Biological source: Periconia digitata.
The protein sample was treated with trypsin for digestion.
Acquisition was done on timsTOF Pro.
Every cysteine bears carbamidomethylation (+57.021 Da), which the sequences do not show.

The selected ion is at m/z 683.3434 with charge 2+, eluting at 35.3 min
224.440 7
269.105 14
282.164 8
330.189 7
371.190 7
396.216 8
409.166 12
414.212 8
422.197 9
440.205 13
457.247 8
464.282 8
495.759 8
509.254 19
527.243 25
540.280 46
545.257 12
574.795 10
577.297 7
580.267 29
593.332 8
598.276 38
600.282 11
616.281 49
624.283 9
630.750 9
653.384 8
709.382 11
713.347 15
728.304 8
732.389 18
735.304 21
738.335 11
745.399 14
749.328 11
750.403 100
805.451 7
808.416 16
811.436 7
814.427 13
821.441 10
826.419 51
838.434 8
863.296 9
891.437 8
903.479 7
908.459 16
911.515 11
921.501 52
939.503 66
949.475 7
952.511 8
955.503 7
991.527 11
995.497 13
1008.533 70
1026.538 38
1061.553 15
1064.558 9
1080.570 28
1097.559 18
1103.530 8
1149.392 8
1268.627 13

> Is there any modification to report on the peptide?
No reportable modification.

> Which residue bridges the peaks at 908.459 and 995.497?
The distance between the peaks is 87.038, which fits the residue mass of serine (S), 87.032.

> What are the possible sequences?
ELGASSAPLLSASY
P(correct): 0.99

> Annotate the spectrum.
371.19 = b4, 409.17 = y4-H2O, 440.21 = b5-H2O, 527.24 = b6-H2O, 545.26 = b6, 598.28 = b7-H2O, 616.28 = b7, 713.35 = b8, 732.39 = y7-H2O, 750.40 = y7, 808.42 = b9-H2O, 821.44 = y8, 826.42 = b9, 908.46 = y9, 911.52 = a10, 921.50 = b10-H2O, 939.50 = b10, 995.50 = y10, 1008.53 = b11-H2O, 1026.54 = b11, 1097.56 = b12

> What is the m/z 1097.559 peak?
Peak m/z 1097.559 -> b12: the first 12 residues (ELGASSAPLLSA), charge 1+.

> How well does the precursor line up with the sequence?
Theory gives m/z 683.3485; the error is then -7.4 ppm.